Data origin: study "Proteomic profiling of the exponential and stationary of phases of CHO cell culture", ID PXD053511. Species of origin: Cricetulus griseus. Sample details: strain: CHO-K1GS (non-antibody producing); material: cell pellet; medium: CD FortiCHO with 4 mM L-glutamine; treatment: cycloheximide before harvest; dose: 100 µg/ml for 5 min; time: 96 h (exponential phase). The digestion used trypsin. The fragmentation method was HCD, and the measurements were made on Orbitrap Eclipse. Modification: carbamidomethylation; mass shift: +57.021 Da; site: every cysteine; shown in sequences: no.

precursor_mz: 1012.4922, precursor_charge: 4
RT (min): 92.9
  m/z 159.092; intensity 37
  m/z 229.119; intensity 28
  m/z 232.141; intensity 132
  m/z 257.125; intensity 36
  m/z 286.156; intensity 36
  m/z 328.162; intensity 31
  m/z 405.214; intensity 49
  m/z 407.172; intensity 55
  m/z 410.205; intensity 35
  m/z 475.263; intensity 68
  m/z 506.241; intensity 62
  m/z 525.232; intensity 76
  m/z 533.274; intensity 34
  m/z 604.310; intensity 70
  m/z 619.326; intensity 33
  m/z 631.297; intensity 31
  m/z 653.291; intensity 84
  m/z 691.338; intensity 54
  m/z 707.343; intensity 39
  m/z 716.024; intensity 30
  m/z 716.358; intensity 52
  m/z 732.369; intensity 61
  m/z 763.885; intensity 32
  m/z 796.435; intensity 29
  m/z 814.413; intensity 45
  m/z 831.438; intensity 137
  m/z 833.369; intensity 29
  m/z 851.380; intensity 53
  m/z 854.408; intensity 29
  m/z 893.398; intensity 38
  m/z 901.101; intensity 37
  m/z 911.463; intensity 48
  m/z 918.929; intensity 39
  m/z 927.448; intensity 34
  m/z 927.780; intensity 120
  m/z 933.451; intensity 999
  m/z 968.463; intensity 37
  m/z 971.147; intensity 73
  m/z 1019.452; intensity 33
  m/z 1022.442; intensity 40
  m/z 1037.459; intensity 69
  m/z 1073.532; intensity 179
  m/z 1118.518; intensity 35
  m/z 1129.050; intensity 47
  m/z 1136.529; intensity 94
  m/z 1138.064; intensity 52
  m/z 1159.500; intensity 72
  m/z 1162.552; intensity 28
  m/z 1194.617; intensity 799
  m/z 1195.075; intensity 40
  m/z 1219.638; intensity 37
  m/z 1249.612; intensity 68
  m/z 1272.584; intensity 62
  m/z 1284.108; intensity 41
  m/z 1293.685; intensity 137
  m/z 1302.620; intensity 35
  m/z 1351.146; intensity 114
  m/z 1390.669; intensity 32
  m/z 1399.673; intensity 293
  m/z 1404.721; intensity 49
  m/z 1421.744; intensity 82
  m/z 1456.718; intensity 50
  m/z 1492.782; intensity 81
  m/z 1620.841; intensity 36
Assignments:
y25+++: 933.451
y25++: 1399.673
y19++: 1073.532
y2: 232.141
y24++: 1351.146
b10: 1136.529
internal PPSQDQ: 653.291
internal PPSQD: 525.232
y26+++: 971.147
y10: 1159.500
b9: 1037.459
b11: 1249.612
y4: 475.263
y11: 1272.584
internal VGYW: 506.241
internal GYW: 407.172
y6: 691.338
b8: 851.380
y19+++ isotope: 716.358
y20-NH3++: 1129.050
y21++: 1195.075
y9: 1022.442
y16++: 918.929
y8: 893.398
y24+++: 901.101
y17++: 968.463
y4+++: 159.092
internal WV: 286.156
y23++: 1302.620
b10-H2O: 1118.518
internal PPSQ: 410.205
b9-H2O: 1019.452
y25-H2O++: 1390.669
b6: 631.297
y19+++: 716.024
y15++: 854.408
b8-H2O: 833.369
b2: 229.119
Top candidate: LDSSEVGYWVLPPSQDQPLVEANHLLHESDTDKDGR (99%)
Modifications: none | Calculated monoisotopic mass: 4045.9294 Da | Intensity explained: 60% | Backbone bonds with an ion: 20 of 35 | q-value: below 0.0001 | Measured neutral mass: 4045.940 Da